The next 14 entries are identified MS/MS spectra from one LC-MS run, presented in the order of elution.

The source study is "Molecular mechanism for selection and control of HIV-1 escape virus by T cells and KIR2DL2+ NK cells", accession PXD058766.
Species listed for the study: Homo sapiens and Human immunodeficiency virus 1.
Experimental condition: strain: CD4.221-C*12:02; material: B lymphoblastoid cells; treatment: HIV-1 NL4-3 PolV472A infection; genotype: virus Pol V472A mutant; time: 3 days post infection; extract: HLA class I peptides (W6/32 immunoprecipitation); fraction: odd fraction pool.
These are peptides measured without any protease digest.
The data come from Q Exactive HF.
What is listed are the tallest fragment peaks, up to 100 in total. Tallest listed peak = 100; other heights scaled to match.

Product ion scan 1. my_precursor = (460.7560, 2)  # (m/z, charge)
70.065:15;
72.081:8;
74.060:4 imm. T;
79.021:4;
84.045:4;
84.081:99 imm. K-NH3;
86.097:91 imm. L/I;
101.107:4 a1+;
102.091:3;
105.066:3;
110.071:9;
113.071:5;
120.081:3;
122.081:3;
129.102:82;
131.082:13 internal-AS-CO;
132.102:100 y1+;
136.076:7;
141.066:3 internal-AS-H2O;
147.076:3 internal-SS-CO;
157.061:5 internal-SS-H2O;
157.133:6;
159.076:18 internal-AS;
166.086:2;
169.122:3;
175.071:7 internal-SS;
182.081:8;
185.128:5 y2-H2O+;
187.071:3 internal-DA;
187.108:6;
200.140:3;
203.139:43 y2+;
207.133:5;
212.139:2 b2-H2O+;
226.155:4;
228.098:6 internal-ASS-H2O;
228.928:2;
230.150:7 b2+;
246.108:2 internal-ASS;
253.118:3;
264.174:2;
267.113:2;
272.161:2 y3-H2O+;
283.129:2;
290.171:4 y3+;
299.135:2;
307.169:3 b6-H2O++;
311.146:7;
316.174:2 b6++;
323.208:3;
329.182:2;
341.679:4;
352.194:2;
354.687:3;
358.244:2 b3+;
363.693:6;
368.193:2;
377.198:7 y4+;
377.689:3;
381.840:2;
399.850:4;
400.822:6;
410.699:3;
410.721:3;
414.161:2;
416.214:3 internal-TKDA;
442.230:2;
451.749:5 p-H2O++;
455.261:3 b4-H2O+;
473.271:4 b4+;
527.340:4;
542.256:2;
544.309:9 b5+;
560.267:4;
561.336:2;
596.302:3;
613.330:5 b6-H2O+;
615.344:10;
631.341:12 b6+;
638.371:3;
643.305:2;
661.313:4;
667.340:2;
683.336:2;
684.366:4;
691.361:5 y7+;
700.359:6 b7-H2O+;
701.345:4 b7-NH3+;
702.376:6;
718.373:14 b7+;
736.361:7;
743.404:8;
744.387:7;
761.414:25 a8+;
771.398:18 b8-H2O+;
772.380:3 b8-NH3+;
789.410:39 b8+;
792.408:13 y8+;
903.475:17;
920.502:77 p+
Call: KTKDASSAL
Certainty: firm, 99%
Modifications: none
Chemical formula: C38H69N11O15
Cleavages seen: 8 of 8
Precursor neutral mass: 919.497 Da

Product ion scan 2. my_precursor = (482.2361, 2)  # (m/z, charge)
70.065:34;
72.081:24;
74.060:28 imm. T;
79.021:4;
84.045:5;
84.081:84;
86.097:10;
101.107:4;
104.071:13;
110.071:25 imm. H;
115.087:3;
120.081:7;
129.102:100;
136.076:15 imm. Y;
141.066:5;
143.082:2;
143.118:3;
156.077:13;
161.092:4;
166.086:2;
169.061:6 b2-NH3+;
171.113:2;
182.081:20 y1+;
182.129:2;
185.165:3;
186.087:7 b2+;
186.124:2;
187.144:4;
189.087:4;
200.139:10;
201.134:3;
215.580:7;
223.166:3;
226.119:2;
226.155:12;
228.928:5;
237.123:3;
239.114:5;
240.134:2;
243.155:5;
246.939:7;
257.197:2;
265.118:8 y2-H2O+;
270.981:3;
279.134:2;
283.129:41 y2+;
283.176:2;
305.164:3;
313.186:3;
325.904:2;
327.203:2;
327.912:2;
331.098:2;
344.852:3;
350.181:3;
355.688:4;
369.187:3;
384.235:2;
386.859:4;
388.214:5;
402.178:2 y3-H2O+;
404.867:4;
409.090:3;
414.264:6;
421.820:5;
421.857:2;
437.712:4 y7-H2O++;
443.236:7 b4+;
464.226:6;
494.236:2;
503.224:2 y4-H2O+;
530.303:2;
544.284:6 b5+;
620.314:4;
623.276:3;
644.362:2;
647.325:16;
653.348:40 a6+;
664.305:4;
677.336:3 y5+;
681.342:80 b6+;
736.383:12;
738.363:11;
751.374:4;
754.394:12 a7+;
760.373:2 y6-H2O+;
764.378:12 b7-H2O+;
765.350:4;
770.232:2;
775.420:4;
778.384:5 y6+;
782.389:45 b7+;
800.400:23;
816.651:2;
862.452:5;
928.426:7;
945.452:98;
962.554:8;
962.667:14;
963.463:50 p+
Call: ANTRTHTY
Certainty: firm, 99%
Modifications: none
Chemical formula: C40H62N14O14
Cleavages seen: 6 of 7
Precursor neutral mass: 962.458 Da
Likely co-fragmented peptide: VIKESGPPH (2+, m/z 482.27): y1+ 156.077, y3+ 350.181, y5+ 494.236, y6+ 623.276, y7+ 751.374

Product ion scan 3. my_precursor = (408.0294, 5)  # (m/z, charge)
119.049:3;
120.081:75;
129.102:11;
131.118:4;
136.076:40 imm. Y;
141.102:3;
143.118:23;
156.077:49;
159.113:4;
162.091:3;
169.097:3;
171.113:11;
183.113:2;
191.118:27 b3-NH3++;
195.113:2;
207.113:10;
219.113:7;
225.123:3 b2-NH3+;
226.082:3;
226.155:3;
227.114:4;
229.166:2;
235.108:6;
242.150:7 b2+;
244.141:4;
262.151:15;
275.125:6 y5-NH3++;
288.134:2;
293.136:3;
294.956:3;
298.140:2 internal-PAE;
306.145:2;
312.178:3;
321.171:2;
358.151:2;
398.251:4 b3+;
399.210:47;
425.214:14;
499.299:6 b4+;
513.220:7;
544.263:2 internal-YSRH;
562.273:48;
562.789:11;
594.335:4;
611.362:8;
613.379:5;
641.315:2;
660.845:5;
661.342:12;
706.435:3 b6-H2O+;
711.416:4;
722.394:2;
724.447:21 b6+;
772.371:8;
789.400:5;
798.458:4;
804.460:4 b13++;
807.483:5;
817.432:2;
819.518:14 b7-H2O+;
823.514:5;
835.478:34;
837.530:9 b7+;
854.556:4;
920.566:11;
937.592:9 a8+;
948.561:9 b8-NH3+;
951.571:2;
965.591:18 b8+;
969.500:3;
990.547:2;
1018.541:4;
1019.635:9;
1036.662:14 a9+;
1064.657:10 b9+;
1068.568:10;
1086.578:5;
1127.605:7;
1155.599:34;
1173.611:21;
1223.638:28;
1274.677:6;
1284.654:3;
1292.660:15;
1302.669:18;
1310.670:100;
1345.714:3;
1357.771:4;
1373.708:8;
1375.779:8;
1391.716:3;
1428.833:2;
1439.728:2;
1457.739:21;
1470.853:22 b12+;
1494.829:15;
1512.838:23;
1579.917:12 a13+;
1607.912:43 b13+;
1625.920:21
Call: IQRTPKIQVYSRHPAEN-(-0.98)
Certainty: firm, 98%
Modifications: amidation on the C-terminus
Chemical formula: C89H146N30O25
Cleavages seen: 9 of 16
Precursor neutral mass: 2035.111 Da

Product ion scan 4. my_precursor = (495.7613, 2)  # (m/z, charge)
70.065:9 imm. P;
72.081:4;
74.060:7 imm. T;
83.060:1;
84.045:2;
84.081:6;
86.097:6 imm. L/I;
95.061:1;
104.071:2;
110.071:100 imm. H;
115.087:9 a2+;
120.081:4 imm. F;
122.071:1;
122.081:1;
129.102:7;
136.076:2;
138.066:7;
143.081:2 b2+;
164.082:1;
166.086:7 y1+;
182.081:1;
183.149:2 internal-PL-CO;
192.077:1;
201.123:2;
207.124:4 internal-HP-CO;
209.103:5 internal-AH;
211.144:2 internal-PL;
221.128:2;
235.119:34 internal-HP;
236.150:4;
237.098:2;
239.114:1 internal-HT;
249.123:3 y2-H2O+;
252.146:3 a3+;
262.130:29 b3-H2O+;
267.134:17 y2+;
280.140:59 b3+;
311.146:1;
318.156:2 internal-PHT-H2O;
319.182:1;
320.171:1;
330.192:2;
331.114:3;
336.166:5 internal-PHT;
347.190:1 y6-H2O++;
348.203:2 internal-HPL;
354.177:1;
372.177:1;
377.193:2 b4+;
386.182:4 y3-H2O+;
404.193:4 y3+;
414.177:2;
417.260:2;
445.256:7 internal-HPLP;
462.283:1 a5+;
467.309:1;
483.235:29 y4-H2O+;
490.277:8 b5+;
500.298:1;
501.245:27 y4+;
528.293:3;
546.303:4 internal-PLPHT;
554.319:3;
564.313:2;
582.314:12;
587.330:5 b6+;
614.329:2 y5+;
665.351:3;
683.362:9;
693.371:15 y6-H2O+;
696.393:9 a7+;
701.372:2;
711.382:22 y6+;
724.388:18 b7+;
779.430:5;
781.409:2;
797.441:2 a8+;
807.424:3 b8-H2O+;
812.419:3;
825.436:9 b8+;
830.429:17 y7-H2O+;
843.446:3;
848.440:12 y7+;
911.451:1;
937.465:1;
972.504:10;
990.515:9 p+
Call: AAHPLPHTF
Certainty: firm, 99%
Modifications: none
Chemical formula: C47H67N13O11
Cleavages seen: 7 of 8
Precursor neutral mass: 989.508 Da

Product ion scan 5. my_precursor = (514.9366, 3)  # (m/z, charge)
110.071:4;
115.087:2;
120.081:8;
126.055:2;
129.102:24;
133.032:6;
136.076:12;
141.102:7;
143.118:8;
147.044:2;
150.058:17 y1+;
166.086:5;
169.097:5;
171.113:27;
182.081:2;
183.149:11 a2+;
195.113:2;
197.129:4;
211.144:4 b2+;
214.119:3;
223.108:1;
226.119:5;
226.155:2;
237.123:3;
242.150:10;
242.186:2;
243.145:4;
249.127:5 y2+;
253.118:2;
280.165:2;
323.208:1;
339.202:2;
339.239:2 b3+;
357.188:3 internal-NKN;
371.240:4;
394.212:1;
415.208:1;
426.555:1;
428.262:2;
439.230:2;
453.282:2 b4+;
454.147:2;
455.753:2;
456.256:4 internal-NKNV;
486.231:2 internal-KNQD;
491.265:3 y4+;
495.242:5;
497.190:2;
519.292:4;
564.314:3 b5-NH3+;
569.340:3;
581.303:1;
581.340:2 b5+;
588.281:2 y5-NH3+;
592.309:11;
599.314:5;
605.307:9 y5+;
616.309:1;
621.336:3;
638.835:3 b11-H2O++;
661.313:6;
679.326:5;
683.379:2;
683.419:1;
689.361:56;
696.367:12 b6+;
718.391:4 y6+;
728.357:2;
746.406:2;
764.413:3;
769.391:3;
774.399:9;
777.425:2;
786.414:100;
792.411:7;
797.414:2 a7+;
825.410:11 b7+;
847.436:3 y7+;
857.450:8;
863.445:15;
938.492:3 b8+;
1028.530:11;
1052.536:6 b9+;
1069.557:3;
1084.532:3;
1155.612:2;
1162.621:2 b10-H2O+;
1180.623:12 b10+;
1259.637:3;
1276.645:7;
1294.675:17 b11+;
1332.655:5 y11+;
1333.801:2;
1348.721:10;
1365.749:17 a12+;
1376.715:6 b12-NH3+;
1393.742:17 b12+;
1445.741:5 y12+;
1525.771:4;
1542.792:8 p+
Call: PLKNQDEINKNVM
Certainty: firm, 99%
Modifications: none
Chemical formula: C65H111N19O22S
Cleavages seen: 12 of 12
Precursor neutral mass: 1541.788 Da

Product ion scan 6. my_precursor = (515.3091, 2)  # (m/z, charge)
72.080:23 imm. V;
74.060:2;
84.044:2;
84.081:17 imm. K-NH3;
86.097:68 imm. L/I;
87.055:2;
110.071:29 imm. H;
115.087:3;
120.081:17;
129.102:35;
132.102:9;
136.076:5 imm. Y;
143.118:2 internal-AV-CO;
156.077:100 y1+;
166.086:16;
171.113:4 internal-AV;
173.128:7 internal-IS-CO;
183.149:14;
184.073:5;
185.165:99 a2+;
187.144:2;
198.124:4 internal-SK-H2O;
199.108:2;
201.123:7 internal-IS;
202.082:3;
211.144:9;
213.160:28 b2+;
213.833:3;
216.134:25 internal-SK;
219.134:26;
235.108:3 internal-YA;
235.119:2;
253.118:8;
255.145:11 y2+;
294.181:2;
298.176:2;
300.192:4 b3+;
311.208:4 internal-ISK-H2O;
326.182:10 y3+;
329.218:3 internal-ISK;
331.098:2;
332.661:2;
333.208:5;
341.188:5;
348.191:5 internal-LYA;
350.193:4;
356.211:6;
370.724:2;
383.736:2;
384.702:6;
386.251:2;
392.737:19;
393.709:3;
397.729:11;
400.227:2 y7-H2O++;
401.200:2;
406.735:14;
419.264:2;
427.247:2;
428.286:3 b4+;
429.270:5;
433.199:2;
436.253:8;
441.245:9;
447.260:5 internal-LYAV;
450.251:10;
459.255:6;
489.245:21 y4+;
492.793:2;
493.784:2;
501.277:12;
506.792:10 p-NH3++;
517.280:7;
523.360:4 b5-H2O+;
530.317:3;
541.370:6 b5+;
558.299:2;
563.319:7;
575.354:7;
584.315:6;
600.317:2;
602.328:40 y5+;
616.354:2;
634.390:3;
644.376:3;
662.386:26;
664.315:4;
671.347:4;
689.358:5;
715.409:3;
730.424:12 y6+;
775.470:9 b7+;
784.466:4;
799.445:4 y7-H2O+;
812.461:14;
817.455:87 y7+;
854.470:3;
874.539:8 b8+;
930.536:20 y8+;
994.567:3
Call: VISKLYAVH
Certainty: firm, 99%
Modifications: none
Chemical formula: C49H80N12O12
Cleavages seen: 8 of 8
Precursor neutral mass: 1028.604 Da
Likely co-fragmented peptide: RTKDTPLSL (2+, m/z 515.80): y1+ 132.102, y2+ 219.134, b3+ 386.251, y4+ 429.270, b4+ 501.277, y5+ 530.317, b7+ 812.461

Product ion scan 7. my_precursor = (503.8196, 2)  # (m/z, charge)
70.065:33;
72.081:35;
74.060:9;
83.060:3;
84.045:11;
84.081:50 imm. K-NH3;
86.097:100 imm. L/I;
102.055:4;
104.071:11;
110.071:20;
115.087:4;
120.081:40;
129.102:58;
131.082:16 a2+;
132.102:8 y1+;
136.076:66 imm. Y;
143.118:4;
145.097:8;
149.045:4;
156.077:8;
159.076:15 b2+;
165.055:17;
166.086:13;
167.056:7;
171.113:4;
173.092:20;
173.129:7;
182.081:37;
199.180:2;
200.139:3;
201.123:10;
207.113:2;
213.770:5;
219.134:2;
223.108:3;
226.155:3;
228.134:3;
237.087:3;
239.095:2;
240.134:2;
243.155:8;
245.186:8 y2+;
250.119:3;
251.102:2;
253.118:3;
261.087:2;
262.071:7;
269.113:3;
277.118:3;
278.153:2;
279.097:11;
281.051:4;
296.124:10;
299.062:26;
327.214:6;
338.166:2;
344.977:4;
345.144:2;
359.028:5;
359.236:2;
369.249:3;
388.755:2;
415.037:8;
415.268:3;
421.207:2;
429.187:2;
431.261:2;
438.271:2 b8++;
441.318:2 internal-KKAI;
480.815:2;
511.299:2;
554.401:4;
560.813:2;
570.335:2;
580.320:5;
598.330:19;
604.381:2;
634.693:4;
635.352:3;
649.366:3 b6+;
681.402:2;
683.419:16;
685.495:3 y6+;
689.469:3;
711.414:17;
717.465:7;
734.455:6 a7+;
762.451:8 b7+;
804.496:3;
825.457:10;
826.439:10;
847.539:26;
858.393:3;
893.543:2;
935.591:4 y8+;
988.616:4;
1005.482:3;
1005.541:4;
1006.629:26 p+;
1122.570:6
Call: ASYKKAIIL
Certainty: good, 90%
Modifications: none
Chemical formula: C48H83N11O12
Cleavages seen: 6 of 8
Precursor neutral mass: 1005.625 Da
Likely co-fragmented peptide: VARPSSINY (2+, m/z 503.77): b2+ 171.113, y1+ 182.081, y2+ 296.124, b3+ 327.214, b5+ 511.299, b6+ 598.330, b7+ 711.414, b8+ 825.457

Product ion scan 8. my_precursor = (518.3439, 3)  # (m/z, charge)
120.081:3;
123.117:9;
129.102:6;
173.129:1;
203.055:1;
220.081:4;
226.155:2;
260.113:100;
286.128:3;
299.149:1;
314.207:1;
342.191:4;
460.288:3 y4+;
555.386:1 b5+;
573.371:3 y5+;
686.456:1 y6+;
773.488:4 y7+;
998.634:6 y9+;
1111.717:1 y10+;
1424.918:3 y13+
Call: KSIILPKSLISVVR
Certainty: good, 90%
Modifications: none
Chemical formula: C72H133N19O18
Cleavages seen: 7 of 13
Precursor neutral mass: 1552.010 Da

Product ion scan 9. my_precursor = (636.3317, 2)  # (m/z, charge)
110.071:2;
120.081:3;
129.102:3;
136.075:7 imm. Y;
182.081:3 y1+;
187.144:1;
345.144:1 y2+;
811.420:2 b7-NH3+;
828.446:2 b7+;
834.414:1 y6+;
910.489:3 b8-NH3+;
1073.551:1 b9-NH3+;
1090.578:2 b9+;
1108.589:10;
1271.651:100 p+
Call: (-17.03)-QVARAYRVYY
Certainty: good, 90%
Modifications: cyclisation to pyroglutamate on the N-terminus
Chemical formula: C60H86N16O15
Cleavages seen: 4 of 9
Precursor neutral mass: 1270.649 Da

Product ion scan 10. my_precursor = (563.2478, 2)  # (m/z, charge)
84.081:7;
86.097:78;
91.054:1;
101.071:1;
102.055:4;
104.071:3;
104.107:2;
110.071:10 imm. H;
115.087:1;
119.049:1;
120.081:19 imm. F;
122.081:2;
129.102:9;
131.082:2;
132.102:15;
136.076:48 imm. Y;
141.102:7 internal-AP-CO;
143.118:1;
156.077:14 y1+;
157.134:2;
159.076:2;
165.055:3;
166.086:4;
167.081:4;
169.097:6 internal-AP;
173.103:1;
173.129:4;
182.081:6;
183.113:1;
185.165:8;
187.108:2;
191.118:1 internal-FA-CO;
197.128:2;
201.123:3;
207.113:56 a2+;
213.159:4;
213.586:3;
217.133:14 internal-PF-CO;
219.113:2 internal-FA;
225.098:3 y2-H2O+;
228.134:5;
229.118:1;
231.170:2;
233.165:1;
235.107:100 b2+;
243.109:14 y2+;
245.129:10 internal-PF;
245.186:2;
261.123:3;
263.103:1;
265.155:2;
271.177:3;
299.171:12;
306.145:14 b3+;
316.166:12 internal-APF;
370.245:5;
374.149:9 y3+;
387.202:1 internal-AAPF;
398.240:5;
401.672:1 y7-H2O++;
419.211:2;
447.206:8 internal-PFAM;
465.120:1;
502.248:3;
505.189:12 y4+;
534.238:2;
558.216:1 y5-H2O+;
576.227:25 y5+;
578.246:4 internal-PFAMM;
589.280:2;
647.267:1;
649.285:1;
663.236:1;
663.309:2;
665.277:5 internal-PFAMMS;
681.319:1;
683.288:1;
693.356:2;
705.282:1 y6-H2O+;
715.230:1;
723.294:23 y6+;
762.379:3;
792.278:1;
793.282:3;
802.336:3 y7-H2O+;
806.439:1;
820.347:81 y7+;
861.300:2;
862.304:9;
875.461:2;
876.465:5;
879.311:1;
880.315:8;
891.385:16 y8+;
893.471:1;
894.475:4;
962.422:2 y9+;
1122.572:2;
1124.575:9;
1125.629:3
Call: YAAPFAMMSH
Certainty: firm, 99%
Modifications: none
Chemical formula: C51H72N12O13S2
Cleavages seen: 9 of 9
Precursor neutral mass: 1124.481 Da

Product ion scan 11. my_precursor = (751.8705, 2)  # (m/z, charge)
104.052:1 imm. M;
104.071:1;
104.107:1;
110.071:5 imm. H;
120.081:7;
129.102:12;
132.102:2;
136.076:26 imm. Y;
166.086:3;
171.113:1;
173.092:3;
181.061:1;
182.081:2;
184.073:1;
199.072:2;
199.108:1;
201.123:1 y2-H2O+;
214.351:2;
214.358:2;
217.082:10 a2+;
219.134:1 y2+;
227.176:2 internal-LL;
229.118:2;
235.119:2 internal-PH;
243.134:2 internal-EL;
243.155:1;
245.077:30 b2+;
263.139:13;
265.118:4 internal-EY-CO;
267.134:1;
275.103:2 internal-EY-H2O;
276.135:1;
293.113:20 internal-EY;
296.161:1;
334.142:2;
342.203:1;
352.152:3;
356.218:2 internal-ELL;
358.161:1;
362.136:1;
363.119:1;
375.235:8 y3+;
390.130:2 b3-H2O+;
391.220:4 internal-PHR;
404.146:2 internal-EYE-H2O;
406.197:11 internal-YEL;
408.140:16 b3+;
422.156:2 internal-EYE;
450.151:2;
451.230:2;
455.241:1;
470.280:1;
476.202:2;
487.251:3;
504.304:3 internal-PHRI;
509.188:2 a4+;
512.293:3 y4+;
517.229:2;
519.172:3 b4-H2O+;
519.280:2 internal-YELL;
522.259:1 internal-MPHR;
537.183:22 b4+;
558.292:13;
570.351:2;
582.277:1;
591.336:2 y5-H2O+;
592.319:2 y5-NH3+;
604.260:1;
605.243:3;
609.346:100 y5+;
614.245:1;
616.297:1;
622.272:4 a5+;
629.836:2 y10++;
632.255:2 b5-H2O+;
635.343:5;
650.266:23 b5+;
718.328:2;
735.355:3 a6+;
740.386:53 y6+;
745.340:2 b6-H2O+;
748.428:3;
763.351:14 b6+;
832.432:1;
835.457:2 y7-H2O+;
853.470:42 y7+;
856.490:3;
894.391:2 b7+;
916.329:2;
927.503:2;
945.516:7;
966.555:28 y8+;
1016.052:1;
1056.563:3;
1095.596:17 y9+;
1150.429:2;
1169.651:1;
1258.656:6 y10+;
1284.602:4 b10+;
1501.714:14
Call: DEYELLMPHRIS
Certainty: firm, 99%
Modifications: none
Chemical formula: C66H103N17O21S
Cleavages seen: 9 of 11
Precursor neutral mass: 1501.726 Da

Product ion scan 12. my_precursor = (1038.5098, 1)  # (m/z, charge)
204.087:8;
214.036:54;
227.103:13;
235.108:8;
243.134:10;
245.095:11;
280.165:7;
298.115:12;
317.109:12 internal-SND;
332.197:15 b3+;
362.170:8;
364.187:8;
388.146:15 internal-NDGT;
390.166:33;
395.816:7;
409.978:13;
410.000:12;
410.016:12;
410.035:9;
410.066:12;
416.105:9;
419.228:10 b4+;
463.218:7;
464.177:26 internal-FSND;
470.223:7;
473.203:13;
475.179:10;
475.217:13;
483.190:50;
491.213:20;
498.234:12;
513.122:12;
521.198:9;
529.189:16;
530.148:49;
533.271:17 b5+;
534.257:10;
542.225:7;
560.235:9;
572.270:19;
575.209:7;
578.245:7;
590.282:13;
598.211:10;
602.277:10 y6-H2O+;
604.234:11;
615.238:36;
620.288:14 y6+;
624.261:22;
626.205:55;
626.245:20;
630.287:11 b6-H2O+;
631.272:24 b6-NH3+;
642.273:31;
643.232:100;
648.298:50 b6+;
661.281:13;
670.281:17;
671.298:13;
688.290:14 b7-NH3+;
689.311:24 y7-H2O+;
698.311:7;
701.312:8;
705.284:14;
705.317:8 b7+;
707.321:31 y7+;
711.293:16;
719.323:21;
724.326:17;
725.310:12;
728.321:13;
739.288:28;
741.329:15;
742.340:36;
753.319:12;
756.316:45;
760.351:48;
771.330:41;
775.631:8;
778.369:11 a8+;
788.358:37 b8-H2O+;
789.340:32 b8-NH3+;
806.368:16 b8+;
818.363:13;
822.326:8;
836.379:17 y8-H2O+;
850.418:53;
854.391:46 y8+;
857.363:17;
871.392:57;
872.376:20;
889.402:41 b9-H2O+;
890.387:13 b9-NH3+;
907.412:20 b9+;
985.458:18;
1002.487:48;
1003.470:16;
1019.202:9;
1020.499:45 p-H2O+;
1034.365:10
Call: LAFSNDGTTL
Certainty: firm, 99%
Modifications: none
Chemical formula: C45H71N11O17
Cleavages seen: 8 of 9
Precursor neutral mass: 1037.503 Da

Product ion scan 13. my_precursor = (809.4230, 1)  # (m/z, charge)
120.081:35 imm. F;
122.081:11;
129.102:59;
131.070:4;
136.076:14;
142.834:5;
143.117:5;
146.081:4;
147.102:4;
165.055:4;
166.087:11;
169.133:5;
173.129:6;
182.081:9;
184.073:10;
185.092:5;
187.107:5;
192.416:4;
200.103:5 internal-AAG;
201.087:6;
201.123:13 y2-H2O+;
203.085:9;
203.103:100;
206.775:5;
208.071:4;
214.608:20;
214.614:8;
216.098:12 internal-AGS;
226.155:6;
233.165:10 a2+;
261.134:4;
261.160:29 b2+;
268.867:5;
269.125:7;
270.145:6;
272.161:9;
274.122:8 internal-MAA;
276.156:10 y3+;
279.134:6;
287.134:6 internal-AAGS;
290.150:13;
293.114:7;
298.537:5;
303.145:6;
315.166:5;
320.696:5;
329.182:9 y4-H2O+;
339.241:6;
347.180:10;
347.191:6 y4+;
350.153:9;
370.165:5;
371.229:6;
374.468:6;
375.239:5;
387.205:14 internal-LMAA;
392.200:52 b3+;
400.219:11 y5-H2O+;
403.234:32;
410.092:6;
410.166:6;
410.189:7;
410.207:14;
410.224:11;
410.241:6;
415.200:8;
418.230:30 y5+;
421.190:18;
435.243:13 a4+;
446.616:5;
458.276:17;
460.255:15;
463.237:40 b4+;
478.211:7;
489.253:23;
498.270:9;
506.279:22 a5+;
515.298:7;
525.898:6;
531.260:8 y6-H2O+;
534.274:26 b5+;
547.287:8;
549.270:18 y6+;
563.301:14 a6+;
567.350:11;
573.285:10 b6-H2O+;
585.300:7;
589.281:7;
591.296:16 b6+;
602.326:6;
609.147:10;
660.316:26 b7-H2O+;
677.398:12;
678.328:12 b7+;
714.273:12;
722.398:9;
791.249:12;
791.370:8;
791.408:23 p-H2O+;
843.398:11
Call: FLMAAGSL
Certainty: firm, 99%
Modifications: none
Chemical formula: C37H60N8O10S
Cleavages seen: 6 of 7
Precursor neutral mass: 808.416 Da

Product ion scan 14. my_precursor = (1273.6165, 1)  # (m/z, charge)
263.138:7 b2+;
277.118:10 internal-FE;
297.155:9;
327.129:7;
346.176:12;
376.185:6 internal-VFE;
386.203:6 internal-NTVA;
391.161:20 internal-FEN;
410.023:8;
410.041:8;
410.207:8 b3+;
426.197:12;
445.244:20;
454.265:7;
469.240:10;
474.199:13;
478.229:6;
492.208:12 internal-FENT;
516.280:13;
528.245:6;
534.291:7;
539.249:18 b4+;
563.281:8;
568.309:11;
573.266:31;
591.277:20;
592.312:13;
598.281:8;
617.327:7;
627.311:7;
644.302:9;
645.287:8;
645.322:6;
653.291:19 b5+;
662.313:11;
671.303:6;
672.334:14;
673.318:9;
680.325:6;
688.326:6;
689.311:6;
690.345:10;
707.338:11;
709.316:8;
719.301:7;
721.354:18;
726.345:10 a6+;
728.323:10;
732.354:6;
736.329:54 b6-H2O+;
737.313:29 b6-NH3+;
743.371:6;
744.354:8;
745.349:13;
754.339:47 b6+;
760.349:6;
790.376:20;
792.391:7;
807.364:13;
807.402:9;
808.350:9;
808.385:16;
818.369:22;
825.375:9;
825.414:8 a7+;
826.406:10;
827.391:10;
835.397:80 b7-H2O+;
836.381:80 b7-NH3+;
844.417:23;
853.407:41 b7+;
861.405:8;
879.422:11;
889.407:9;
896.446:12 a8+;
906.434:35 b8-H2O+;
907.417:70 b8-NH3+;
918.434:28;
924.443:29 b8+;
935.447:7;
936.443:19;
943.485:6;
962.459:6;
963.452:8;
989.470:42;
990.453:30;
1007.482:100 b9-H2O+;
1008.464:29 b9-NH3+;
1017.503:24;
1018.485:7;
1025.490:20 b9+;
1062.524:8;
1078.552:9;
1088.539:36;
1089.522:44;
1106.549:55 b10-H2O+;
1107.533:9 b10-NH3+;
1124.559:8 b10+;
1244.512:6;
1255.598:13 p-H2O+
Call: YVFENTVATVM
Certainty: firm, 99%
Modifications: none
Chemical formula: C58H88N12O18S
Cleavages seen: 9 of 10
Precursor neutral mass: 1272.609 Da